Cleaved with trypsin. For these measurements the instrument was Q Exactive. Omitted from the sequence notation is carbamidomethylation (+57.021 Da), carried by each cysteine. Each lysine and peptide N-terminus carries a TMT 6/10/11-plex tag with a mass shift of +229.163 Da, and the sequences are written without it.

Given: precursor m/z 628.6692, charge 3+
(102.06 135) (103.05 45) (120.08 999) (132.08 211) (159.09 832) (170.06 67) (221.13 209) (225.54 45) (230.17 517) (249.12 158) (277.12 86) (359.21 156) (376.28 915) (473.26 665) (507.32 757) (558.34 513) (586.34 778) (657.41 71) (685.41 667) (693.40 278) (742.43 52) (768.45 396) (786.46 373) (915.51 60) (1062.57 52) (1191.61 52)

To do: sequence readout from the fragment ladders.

The precursor at m/z 628.6692, charge 3+, has a neutral mass of 1882.986 Da.

From a start of water plus a proton (19.018), the y ions read from the C-terminal end:
y1 376.28: +357.26 = K(+229.16)
y2 507.32: +131.04 = M
y3 693.40: +186.08 = W
From the final y ion to the whole peptide (MH+): 1190.59 = a gap that this step does not resolve

b ions, from the N-terminus, starting at a proton (1.007):
b1 359.21: +358.20 = E with the terminal +229.16
b2 473.26: +114.05 = N
b3 586.34: +113.08 = L/I
b4 685.41: +99.07 = V
b5 786.46: +101.05 = T
b7 1062.57: +276.11 = a gap, perhaps E + F
b8 1191.61: +129.04 = E
MH+ minus water minus the last b ion: 674.37 = a gap that this step does not resolve

Combined: ENLVT[276.11 Da]EWMK. These steps give only the mass of each gap. L is written for L/I.

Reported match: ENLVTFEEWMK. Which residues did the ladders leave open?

276.11 Da is FE, whose residues add up to 276.111.
Calculated mass 1882.990 Da; observed 1882.986 Da.

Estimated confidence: high
Annotated peaks: 120.08: F immonium | 376.28: y1 | 159.09: W immonium | 586.34: b3 | 507.32: y2 | 685.41: b4 | 473.26: b2 | 230.17: intact tag | 558.34: a3 | 768.45: b5-H2O | 786.46: b5 | 693.40: y3 | 221.13: TF-CO internal | 249.12: TF internal | 359.21: b1 | 102.06: E immonium | 277.12: FE internal | 657.41: a4 | 915.51: b6-H2O | 1191.61: b8 | 1062.57: b7